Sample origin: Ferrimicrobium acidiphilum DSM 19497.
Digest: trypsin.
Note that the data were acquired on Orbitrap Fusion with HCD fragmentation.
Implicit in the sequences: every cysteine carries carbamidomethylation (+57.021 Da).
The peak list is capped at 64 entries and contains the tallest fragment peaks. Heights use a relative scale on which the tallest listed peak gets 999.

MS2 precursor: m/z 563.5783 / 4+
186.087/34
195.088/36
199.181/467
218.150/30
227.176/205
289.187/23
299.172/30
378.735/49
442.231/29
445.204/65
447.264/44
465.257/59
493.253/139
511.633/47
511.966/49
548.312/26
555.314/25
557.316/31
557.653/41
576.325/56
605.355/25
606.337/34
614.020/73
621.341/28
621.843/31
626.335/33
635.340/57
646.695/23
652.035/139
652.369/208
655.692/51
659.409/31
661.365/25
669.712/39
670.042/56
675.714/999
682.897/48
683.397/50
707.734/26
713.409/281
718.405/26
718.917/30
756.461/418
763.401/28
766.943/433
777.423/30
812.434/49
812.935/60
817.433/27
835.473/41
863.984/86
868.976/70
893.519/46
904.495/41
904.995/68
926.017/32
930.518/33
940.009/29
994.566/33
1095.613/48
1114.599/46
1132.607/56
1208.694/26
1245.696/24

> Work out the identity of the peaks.
  218.150 y2
  289.187 y3
  659.409 y7
  756.461 y8
  378.735 y8^2
  893.519 y9
  447.264 y9^2
  994.566 y10
  1095.613 y11
  548.312 y11^2
  1208.694 y12
  682.897 y14^2
  766.943 y16^2
  511.633 y16^3
  835.473 y17^2
  557.316 y17^3
  863.984 y18^2
  576.325 y18^3
  614.020 y19^3
  652.035 y20^3
  675.714 y21^3
  713.409 y22^3
  227.176 b2
  199.181 a2
  186.087 int AN
  195.088 int GH
  299.172 int LAN
  511.966 y16^3 iso1
  557.653 y17^3 iso1
  652.369 y20^3 iso1
  683.397 y14^2 iso1

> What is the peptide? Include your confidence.
  LLANLGHPAGVITTHPSAVIAAK [99%]

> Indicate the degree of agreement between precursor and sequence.
m/z calculated: 563.5785. Resulting error: -0.3 ppm.

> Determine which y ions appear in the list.
y2, y3, y7, y8, y9, y10, y11, y12, y14, y16, y17, y18, y19, y20, y21 and y22.

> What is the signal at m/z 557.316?
The ion y17^3 accounts for m/z 557.316: the last 17 residues (HPAGVITTHPSAVIAAK), charge 3+.